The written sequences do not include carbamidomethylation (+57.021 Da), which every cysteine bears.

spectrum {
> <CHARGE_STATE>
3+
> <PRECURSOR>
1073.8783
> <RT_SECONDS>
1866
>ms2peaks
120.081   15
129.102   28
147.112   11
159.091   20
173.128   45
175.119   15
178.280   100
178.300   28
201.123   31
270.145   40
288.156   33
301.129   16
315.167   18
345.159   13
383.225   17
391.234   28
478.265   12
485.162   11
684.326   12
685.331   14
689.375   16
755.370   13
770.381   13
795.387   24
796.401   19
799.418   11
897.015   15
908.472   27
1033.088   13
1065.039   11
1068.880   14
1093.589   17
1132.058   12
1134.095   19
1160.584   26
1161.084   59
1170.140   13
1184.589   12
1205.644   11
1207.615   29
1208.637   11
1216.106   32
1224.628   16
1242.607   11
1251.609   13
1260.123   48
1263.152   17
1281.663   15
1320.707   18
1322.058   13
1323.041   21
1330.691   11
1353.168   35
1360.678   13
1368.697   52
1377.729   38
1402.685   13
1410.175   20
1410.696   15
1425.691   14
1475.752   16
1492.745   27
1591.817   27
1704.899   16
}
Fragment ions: 147.11 is y1 | 391.23 is y3 | 478.27 is y4 | 795.39 is y7 | 908.47 is y8 | 1093.59 is y10 | 1207.62 is y11 | 1320.71 is y12 | 1377.73 is y13 | 689.38 is y13²⁺ | 1492.75 is y14 | 1591.82 is y15 | 1704.90 is y16 | 1132.06 is y21²⁺ | 1160.58 is y22²⁺ | 1224.63 is y23²⁺ | 1260.12 is y24²⁺ | 1353.17 is y25²⁺ | 1410.18 is y26²⁺ | 201.12 is b2 | 288.16 is b3 | 129.10 is y1-H2O | 1475.75 is y14-NH3 | 1216.11 is y23-NH3²⁺ | 1251.61 is y24-NH3²⁺ | 270.15 is b3-H2O | 383.23 is b4-H2O | 684.33 is b6-NH3 | 755.37 is b7-NH3 | 173.13 is a2 | 301.13 is NW internal | 315.17 is SLN internal | 120.08 is imm. F | 159.09 is imm. W | 1161.08 is y22²⁺+i
Possible peptides:
#1 SLSLNWAQGDNSLEIVDGLNGKITESSPFK (near certain)
Elemental formula: C141H223N37O49
Calculated monoisotopic mass: 3218.6095 Da
Mass error: +1.1 ppm
Intensity explained: 61%
Backbone bonds with an ion: 20 of 29
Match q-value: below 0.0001
Source protein: Adenosine deaminase domain-containing protein 1 (Adad1, Q5SUE7)
Position in protein: 513-542
Species: Mus musculus
Measured neutral mass: 3218.613 Da

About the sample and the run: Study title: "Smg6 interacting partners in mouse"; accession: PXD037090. Species: Mus musculus. The sample: material: chromatoid body from testis; genotype: control (Smg6 floxed, Ngn3-Cre negative); extract: DDX4 immunoprecipitation (chromatoid body isolation). Peptides were produced with trypsin as the protease. The instrument was LTQ Orbitrap Elite, and the fragmentation method was HCD.